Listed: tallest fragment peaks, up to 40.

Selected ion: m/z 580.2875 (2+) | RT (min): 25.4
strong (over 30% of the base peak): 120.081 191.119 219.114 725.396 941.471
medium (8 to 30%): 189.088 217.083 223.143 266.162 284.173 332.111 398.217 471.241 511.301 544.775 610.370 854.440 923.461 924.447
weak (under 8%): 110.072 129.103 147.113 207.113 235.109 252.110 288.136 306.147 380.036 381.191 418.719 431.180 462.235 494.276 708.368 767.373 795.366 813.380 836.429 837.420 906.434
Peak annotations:
| m/z | ion |
|---|---|
| 191.119 | a2 |
| 941.471 | y8 |
| 120.081 | imm F |
| 219.114 | b2 |
| 725.396 | y6 |
| 398.217 | y3 |
| 284.173 | y2 |
| 854.440 | y7 |
| 511.301 | y4 |
| 924.447 | y8-NH3 |
| 610.370 | y5 |
| 471.241 | y8++ |
| 332.111 | int(SED) |
| 217.083 | int(SE) |
| 266.162 | y2-H2O |
| 923.461 | y8-H2O |
| 189.088 | int(SE-CO) |
| 544.775 | y9++ |
| 708.368 | y6-NH3 |
| 306.147 | b3 |
| 252.110 | int(NH) |
| 110.072 | imm H |
| 381.191 | y3-NH3 |
| 147.113 | y1 |
| 129.103 | y1-H2O |
| 494.276 | y4-NH3 |
| 288.136 | b3-H2O |
| 235.109 | int(FS) |
| 431.180 | int(SEDV) |
| 207.113 | int(FS-CO) |
| 836.429 | y7-H2O |
| 837.420 | y7-NH3 |
| 462.235 | y8-H2O++ |
| 418.719 | y7-H2O++ |
ID: AFSEDVLNHK, probability 0.90
Elemental formula: C51H78N14O17
Backbone bonds with an ion: 9 of 9
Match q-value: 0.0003
Species: Drosophila melanogaster
Neutral mass: 1158.560 Da
Order not fixed by the main ion series: none

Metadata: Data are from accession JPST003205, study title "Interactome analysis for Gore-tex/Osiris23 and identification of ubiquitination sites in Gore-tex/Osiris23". The sample is from Drosophila melanogaster. The study asks how the ER protein Gore-tex/Osiris23 (Gox) drives nanopore formation in Drosophila olfactory hair cuticle through ER-phagy and endocytosis. Affinity purification mass spectrometry of tagged Gox expressed in S2 cells was used to find interacting proteins, and a PTM analysis mapped Gox ubiquitination sites. The protease here was trypsin.